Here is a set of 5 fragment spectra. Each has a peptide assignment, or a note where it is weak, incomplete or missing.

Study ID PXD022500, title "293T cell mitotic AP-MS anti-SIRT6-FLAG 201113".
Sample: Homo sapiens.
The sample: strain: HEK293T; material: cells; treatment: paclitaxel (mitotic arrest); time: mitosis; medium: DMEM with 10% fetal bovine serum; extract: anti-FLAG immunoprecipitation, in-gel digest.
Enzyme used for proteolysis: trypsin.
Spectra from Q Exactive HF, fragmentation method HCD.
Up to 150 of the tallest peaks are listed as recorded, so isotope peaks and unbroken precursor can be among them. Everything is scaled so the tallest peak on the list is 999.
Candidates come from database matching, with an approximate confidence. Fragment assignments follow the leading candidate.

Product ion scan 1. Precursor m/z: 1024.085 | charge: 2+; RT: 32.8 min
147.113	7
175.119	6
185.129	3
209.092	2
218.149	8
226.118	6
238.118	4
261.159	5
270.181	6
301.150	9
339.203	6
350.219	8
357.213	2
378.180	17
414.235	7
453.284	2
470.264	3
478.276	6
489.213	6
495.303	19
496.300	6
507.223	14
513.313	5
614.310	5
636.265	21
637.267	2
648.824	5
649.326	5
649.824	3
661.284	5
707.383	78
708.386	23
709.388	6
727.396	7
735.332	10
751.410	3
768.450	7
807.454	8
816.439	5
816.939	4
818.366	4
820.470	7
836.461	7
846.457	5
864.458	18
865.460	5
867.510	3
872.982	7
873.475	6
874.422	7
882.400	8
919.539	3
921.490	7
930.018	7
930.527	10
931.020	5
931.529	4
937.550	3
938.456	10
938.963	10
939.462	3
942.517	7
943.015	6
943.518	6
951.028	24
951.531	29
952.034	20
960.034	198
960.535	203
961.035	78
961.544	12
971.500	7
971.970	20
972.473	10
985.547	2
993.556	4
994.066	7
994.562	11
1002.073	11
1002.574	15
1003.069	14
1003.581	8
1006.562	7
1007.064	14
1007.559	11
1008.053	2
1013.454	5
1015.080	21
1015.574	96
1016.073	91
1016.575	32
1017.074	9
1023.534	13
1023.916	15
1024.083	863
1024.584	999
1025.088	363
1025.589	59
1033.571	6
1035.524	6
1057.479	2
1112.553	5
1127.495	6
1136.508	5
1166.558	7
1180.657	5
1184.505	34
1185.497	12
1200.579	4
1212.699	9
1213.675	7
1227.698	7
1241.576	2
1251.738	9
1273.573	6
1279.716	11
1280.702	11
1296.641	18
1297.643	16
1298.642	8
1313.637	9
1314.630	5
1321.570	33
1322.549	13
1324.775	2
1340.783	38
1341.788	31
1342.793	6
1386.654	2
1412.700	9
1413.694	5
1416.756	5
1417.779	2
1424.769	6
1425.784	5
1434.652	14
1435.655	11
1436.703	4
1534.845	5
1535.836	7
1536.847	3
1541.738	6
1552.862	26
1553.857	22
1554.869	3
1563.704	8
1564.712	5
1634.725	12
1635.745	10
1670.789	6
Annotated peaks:
y1: 147.11
y6: 768.45
y7: 867.51
y10: 1227.70
y11: 1340.78
y13: 1552.86
b2: 226.12
b3: 339.20
b4: 495.30
b6: 707.38
b7: 820.47
b8: 919.54
b9: 1033.57
b10: 1180.66
b11: 1279.72
b12: 1416.76
b14++: 816.44
b15++: 872.98
b16++: 951.03
y4-NH3: 513.31
y6-NH3: 751.41
y13-H2O: 1534.85
y13-NH3: 1535.84
b4-NH3: 478.28
b15-NH3++: 864.46
b16-NH3++: 942.52
p-H2O++: 1015.08
p-NH3++: 1015.57
p++: 1024.08
b6 isotope: 708.39
b6 2nd isotope: 709.39
b14++ isotope: 816.94
b16-NH3++ isotope: 943.02
b16-NH3++ 2nd isotope: 943.52
b16++ isotope: 951.53
b16++ 2nd isotope: 952.03
p-NH3++ isotope: 1016.07
p-NH3++ 2nd isotope: 1016.58
p-NH3++ 3rd isotope: 1017.07
p++ isotope: 1024.58
p++ 2nd isotope: 1025.09
p++ 3rd isotope: 1025.59
y11 isotope: 1341.79
y11 2nd isotope: 1342.79
y13-NH3 isotope: 1536.85
y13 isotope: 1553.86
y13 2nd isotope: 1554.87
Suggested sequence: [Carbamidomethyl]-APIRPDIVNFVHTNLRK, probability 70%

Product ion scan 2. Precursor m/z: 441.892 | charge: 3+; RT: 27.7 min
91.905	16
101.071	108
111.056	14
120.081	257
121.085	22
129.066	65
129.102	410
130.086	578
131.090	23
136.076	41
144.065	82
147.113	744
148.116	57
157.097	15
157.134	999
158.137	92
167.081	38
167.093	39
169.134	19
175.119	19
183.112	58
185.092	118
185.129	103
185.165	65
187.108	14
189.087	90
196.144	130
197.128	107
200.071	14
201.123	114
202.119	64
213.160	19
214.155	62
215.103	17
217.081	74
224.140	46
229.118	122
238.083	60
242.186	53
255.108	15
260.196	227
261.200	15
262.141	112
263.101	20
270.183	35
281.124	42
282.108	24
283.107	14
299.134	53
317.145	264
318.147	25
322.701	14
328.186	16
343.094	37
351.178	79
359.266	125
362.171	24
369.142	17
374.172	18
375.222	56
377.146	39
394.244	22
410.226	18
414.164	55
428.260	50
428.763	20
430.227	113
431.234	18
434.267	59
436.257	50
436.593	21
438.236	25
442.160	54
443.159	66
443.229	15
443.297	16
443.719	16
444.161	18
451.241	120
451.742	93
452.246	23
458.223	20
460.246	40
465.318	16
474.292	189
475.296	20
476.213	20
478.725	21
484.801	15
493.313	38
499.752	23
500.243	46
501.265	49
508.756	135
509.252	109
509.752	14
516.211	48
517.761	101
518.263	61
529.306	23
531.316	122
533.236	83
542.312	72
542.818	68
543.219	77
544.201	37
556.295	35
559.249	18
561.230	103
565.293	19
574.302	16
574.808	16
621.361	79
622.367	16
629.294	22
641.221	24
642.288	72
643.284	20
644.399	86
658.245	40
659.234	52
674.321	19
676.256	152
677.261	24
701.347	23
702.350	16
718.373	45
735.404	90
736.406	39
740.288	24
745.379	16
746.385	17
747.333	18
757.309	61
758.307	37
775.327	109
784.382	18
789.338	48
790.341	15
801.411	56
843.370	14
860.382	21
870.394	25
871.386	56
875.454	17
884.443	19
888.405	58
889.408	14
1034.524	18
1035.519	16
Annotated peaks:
y1: 147.11
y2: 260.20
y3: 359.27
y4: 474.29
y5: 621.36
y6: 735.40
b1: 129.07
b4: 458.22
y1-H2O: 129.10
y1-NH3: 130.09
y2-H2O: 242.19
y6-NH3: 718.37
b2-H2O: 224.14
a1: 101.07
a2: 214.16
a4: 430.23
internal-DVI: 328.19
internal-FDV: 362.17
internal-NFD: 377.15
internal-NFDV: 476.21
imm F: 120.08
imm F isotope: 121.09
y1-NH3 isotope: 131.09
y1 isotope: 148.12
y2 isotope: 261.20
a4 isotope: 431.23
y4 isotope: 475.30
y5 isotope: 622.37
y6 isotope: 736.41
Suggested sequence: [Carbamidomethyl]-ALDTMNFDVIK, probability 45%; alternatively ALD[Carbamidomethyl]TMNFDVIK, probability 20%
The fragments leave the site open.

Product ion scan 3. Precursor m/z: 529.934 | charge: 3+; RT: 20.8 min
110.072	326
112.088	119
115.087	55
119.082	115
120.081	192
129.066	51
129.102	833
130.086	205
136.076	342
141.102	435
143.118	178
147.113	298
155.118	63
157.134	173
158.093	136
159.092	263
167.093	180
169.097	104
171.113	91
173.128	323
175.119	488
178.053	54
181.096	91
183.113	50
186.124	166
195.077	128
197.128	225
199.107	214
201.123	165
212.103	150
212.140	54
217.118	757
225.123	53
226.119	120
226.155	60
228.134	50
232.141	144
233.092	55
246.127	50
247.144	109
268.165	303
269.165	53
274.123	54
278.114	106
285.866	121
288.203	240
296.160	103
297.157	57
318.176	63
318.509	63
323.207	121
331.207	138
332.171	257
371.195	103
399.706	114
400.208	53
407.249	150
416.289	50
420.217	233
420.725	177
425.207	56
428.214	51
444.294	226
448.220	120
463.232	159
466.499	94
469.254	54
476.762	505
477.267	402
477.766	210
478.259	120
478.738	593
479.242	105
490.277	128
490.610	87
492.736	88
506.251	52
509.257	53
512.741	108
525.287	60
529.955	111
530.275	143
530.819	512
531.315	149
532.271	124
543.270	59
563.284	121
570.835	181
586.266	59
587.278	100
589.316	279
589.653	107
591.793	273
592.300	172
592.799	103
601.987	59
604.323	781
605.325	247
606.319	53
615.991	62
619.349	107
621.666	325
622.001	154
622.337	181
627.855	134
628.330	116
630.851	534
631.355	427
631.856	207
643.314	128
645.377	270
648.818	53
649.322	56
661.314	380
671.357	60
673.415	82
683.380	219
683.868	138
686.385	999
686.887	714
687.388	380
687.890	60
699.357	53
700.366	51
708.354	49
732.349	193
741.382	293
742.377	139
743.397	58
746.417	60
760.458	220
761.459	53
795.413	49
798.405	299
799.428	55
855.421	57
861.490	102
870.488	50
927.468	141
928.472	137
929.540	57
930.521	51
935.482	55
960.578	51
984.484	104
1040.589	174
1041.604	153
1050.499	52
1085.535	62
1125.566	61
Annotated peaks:
y1: 175.12
y2: 232.14
y3: 331.21
y4: 444.29
y5: 604.32
y6: 741.38
y6++: 371.20
y7: 927.47
y9: 1125.57
y9++: 563.28
b1: 186.12
b3: 463.23
b7: 984.48
b7++: 492.74
y1-NH3: 158.09
y8-NH3++: 506.25
b5-H2O: 643.31
imm H: 110.07
imm R-NH3: 112.09
imm Y: 136.08
imm W: 159.09
y5 isotope: 605.33
y7 isotope: 928.47
Suggested sequence: [Carbamidomethyl]-KYNPTWHC[Carbamidomethyl]IVGR, probability 40%; alternatively K[Carbamidomethyl]YNPTWHC[Carbamidomethyl]IVGR, probability 30%
The fragments leave the site open.

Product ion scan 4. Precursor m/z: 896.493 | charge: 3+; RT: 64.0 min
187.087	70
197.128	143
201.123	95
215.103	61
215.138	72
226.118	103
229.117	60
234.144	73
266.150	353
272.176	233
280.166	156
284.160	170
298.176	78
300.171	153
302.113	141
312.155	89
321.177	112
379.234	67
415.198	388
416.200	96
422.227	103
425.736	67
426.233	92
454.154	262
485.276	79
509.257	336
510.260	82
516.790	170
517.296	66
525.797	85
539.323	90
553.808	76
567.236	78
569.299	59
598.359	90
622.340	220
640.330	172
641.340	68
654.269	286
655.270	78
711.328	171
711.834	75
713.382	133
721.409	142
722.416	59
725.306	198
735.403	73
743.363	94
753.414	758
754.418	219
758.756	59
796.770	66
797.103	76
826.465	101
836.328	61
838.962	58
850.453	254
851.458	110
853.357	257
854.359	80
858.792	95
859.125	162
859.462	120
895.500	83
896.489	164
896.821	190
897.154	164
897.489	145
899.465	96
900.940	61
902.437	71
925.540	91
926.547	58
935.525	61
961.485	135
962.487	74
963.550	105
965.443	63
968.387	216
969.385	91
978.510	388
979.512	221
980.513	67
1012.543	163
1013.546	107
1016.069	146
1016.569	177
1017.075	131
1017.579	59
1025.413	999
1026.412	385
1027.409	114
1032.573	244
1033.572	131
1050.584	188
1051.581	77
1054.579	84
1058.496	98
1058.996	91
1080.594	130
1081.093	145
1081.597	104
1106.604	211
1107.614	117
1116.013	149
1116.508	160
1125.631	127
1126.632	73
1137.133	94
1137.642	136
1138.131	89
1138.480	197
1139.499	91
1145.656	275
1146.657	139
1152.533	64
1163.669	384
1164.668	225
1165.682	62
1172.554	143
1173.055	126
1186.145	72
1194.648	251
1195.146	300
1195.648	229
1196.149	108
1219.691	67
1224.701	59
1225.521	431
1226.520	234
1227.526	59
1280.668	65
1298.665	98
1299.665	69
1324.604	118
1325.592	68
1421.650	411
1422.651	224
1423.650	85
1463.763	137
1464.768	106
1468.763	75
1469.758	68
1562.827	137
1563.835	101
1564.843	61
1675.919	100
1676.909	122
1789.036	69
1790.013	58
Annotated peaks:
y2: 234.14
y3: 321.18
y4: 422.23
y5: 509.26
y6: 622.34
y7: 721.41
y8: 850.45
y9: 978.51
y10: 1106.60
y10++: 553.81
y11: 1219.69
y13: 1463.76
y14: 1562.83
y15: 1675.92
y18++: 1016.07
y19++: 1080.59
y20++: 1137.13
y21++: 1194.65
y21+++: 796.77
y22+++: 858.79
b2: 300.17
b3: 415.20
b7: 899.47
b8: 1012.54
b9: 1125.63
b10: 1224.70
b12: 1468.76
y9-NH3: 961.49
y21-NH3++: 1186.15
a2: 272.18
p+++: 896.49
b3 isotope: 416.20
y5 isotope: 510.26
y7 isotope: 722.42
y21+++ isotope: 797.10
y8 isotope: 851.46
y22+++ isotope: 859.13
y22+++ 2nd isotope: 859.46
p+++ isotope: 896.82
p+++ 2nd isotope: 897.15
p+++ 3rd isotope: 897.49
y9-NH3 isotope: 962.49
y9 isotope: 979.51
y9 2nd isotope: 980.51
b8 isotope: 1013.55
y18++ isotope: 1016.57
y18++ 2nd isotope: 1017.08
y18++ 3rd isotope: 1017.58
y19++ isotope: 1081.09
y19++ 2nd isotope: 1081.60
y10 isotope: 1107.61
b9 isotope: 1126.63
y20++ isotope: 1137.64
y21++ isotope: 1195.15
y21++ 2nd isotope: 1195.65
y21++ 3rd isotope: 1196.15
y13 isotope: 1464.77
b12 isotope: 1469.76
y14 isotope: 1563.84
y14 2nd isotope: 1564.84
y15 isotope: 1676.91
Suggested sequence: IWDLEGK[Carbamidomethyl]IIVDELKQEVISTSSK, probability 70%

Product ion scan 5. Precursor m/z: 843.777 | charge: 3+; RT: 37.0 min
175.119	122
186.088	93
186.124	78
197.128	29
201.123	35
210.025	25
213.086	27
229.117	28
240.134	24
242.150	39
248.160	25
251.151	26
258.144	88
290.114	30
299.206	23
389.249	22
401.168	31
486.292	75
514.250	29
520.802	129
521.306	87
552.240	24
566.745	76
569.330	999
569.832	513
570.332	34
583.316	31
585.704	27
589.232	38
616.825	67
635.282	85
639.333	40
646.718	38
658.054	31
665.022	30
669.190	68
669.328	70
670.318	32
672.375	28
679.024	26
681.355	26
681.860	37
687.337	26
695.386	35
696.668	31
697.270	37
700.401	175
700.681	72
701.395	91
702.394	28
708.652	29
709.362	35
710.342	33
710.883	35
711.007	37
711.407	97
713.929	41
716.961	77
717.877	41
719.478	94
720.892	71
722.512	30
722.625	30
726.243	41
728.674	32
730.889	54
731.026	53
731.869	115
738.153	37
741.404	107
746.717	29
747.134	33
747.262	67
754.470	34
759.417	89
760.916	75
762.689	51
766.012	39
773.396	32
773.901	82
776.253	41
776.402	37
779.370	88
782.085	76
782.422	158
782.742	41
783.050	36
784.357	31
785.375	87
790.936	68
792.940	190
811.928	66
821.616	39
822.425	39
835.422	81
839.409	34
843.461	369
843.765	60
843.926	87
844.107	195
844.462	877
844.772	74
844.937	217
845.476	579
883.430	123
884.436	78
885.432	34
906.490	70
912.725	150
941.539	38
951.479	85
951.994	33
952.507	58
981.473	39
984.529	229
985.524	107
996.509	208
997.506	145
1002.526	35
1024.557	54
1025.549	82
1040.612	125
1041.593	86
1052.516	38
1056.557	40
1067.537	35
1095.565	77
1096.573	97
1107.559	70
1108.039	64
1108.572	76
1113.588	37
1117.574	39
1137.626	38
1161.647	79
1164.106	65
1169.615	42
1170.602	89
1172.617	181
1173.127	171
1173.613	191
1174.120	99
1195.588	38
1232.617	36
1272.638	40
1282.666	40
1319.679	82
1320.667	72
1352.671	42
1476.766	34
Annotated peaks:
y1: 175.12
y5: 669.33
y6: 784.36
y7: 883.43
y8: 996.51
y9: 1095.57
y10: 1232.62
y10++: 616.83
y11: 1319.68
y17++: 951.48
y21++: 1172.62
b2: 299.21
b13++: 717.88
b20++: 1113.59
y20-NH3++: 1107.56
y21-NH3++: 1164.11
b13-NH3++: 709.36
y7 isotope: 884.44
y7 2nd isotope: 885.43
y8 isotope: 997.51
y9 isotope: 1096.57
y21++ isotope: 1173.13
Suggested sequence: K[Carbamidomethyl]LQSNPSLEGVSHVIVDEVHER, probability 30%; alternatively [Carbamidomethyl]-KLQSNPSLEGVSHVIVDEVHER, probability 10%
The fragments leave the site open.